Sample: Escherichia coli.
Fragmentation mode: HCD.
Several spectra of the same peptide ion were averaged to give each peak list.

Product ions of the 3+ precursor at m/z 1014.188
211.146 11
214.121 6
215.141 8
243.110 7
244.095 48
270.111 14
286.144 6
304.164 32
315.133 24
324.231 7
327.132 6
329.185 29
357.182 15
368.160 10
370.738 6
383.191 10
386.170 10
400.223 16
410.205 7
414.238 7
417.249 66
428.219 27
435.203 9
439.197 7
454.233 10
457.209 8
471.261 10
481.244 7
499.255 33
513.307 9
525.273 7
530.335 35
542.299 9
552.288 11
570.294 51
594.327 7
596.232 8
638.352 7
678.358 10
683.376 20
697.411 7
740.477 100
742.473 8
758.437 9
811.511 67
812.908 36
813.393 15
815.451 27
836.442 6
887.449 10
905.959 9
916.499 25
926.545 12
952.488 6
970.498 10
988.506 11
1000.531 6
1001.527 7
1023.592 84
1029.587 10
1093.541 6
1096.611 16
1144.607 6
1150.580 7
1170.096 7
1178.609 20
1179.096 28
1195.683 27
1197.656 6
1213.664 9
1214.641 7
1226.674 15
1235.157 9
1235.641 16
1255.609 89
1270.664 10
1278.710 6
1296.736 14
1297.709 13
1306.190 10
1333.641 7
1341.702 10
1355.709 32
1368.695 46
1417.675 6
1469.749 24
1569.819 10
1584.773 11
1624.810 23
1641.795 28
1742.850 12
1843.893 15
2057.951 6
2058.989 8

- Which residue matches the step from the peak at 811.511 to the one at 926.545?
  Here the gap is 115.034, a match for aspartate (D) with its residue mass of 115.027.

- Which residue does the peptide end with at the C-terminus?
  Residue: arginine (R).

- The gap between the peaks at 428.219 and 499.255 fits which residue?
  The residue matching the gap of 71.036 is alanine (A), residue mass 71.037.

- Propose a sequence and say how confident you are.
  AGDIAAAIGLKDVTTGDTLCD(ox)PDAPIILER
Confidence: 0.99
Other contenders: none in contention

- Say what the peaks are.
  211.146 -> int PI, 214.121 -> int AAA, 215.141 -> int TL, 244.095 -> b3, 286.144 -> int GDI, 304.164 -> y2, 324.231 -> int PII, 329.185 -> a4, 357.182 -> b4, 370.738 -> y6^2+, 400.223 -> y3-NH3, 410.205 -> b5-H2O, 414.238 -> int GLKD, 417.249 -> y3, 428.219 -> b5, 471.261 -> a6, 481.244 -> b6-H2O, 499.255 -> b6, 513.307 -> y4-NH3, 530.335 -> y4, 542.299 -> a7, 552.288 -> b7-H2O, 570.294 -> b7, 683.376 -> b8, 740.477 -> y6, 811.511 -> y7, 813.393 -> y15-H2O^2+, 926.545 -> y8, 1023.592 -> y9, 1096.611 -> b12, 1195.683 -> b13, 1278.710 -> b14-H2O, 1296.736 -> b14, 1569.819 -> b17

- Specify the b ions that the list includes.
  b3, b4, b5, b6, b7, b8, b12, b13, b14 and b17.

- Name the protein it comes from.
  Elongation factor G (fusA, P0A6M8), residues 379 to 408.

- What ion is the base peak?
  Ion: y6. m/z: 740.477. Corresponds to the last 6 residues (PIILER), charge 1+.